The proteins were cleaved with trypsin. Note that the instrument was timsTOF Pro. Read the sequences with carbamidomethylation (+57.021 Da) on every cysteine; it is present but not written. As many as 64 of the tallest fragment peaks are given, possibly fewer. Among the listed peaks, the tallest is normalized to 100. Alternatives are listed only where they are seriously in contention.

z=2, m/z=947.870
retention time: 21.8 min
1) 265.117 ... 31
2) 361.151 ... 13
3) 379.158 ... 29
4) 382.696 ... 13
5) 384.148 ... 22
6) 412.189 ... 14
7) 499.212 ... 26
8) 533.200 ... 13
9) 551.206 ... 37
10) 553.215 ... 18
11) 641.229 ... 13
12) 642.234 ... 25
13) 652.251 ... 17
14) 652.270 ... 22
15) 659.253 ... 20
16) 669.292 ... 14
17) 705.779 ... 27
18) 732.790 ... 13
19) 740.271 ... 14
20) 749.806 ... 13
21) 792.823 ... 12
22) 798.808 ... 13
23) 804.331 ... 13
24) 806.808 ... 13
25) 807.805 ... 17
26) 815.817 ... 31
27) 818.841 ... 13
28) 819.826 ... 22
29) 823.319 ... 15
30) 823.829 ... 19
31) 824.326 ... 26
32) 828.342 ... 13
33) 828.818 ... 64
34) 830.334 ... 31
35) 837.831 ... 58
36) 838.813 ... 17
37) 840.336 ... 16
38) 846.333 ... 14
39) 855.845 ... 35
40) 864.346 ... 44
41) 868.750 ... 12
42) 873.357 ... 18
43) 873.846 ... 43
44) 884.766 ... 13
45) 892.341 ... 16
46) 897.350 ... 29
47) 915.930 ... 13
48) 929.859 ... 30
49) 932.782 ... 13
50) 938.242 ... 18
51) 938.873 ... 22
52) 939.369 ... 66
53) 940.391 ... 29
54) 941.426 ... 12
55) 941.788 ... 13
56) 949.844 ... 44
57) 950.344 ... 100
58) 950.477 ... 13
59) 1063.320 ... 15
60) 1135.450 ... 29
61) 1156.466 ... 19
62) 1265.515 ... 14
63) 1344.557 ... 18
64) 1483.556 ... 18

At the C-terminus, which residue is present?
Methionine (M).

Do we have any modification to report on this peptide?
No, none to report.

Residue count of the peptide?
18 residues long.

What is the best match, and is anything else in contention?
TYFSCTSAHTSTGDGTAM (very high, 99%)

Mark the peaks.
- y4, 379.16
- y6, 551.21
- y7, 652.25
- y9, 840.34
- y12, 1135.45
- y15, 1483.56
- y16^2, 815.82
- y17^2, 897.35
- b2, 265.12
- b3, 412.19
- b4, 499.21
- b5, 659.25
- b10, 1156.47
- b12, 1344.56
- b16^2, 837.83
- b17^2, 873.36
- y4-H2O, 361.15
- y6-H2O, 533.20
- y16-H2O^2, 806.81
- b5-H2O, 641.23
- b14-H2O^2, 749.81
- b16-H2O^2, 828.82
- b17-H2O^2, 864.35
- prec-H2O^2, 938.87
- prec-NH3^2, 939.37

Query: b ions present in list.
b2, b3, b4, b5, b10, b12, b16 and b17.